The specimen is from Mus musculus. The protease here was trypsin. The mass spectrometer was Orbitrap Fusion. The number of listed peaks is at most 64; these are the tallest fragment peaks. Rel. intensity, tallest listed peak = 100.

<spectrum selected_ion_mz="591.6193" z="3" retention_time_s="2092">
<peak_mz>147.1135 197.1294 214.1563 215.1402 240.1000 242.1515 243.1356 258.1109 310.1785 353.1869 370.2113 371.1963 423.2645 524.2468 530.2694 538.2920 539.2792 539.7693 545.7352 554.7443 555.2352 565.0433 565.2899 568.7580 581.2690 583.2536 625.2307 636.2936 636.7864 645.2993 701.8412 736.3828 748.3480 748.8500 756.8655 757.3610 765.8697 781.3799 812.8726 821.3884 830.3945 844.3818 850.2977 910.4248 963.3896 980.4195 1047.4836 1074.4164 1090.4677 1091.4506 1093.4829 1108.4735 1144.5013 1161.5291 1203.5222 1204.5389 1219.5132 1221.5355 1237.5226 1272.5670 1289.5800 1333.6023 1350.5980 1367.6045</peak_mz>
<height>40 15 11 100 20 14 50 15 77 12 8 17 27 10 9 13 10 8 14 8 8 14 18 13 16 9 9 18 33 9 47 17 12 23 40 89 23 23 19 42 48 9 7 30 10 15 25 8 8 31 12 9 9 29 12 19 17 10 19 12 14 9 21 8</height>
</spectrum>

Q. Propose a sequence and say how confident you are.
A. IEQLQNHENEDIYK (prob. 99%)

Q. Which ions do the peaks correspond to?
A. 147.11 y1, 214.16 int(QL-CO), 215.14 a2, 240.10 int(EQ-H2O), 242.15 int(QL), 243.14 b2, 258.11 int(EQ), 310.18 y2, 353.19 b3-H2O, 370.21 int(QLQ), 371.20 b3, 423.26 y3, 524.25 y8++, 538.29 y4, 581.27 y9++, 636.29 y10-H2O++, 636.79 y10-NH3++, 645.30 y10++, 701.84 y11++, 756.87 y12-H2O++, 757.36 y12-NH3++, 765.87 y12++, 781.38 y6, 821.39 y13-H2O++, 830.39 y13++, 910.42 y7, 1047.48 y8, 1144.50 y9-NH3, 1161.53 y9, 1272.57 y10-NH3, 1289.58 y10, 1350.60 b11